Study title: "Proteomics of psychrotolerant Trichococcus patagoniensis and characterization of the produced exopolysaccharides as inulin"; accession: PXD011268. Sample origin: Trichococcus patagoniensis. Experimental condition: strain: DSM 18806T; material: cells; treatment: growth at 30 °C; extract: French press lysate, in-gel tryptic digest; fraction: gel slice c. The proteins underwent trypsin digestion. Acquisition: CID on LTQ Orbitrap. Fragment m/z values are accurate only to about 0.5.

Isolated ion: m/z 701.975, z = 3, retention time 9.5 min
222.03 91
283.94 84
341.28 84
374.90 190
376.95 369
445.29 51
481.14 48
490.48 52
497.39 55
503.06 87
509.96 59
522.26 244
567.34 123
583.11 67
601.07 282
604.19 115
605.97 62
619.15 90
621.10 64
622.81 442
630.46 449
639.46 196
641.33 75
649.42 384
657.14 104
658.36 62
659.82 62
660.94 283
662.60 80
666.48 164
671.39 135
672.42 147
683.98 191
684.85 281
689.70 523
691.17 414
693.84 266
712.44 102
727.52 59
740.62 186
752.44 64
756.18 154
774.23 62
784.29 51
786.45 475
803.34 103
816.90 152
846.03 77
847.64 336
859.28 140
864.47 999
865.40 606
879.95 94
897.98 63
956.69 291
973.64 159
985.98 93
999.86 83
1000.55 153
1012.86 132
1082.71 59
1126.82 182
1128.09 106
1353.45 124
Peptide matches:
* SASEPEPNKPSESGQSDPSSS (90%)
Modifications: none
Chemical formula: C83H130N24O40
Intensity explained: 23%
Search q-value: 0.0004
Order not fixed by the main ion series: S1-A2, S3-E4, P7-D17, P18-S19
Peaks accounted for: 374.90 (b4) | 376.95 (y4) | 583.11 (b6-H2O) | 601.07 (b6) | 752.44 (y15^2) | 784.29 (a8) | 816.90 (y16^2) | 864.47 (b17^2) | 956.69 (b19^2) | 973.64 (y19^2) | 999.86 (b20^2 or y20-H2O^2)